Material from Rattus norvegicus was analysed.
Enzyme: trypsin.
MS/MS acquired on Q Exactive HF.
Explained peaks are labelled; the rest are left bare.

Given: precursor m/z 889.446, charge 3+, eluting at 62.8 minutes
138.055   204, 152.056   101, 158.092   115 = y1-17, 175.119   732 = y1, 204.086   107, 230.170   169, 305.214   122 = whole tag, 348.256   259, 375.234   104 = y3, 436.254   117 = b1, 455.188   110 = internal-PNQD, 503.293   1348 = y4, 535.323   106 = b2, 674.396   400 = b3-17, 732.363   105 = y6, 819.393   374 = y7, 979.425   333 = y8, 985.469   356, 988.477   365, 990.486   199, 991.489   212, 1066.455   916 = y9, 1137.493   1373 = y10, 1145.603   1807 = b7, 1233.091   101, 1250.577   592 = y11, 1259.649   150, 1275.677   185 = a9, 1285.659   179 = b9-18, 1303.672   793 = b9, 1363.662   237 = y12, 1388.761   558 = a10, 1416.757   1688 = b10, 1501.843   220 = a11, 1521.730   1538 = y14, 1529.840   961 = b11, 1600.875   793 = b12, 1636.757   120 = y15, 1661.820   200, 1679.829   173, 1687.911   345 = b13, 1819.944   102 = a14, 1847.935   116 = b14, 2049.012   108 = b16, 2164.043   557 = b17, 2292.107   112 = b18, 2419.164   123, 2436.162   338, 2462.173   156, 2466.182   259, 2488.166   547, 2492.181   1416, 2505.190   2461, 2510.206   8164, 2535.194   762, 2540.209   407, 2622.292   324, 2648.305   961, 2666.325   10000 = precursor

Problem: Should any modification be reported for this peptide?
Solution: Yes, report a TMTpro tag on the N-terminus and carbamidomethylation on C14.

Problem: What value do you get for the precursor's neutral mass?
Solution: 2665.316 Da, from (m/z − 1.00728) × 3.

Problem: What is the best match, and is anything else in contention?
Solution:
* (tmtpro)-MVRPNQDGTLIASC(cam)SNDQTVR | 0.99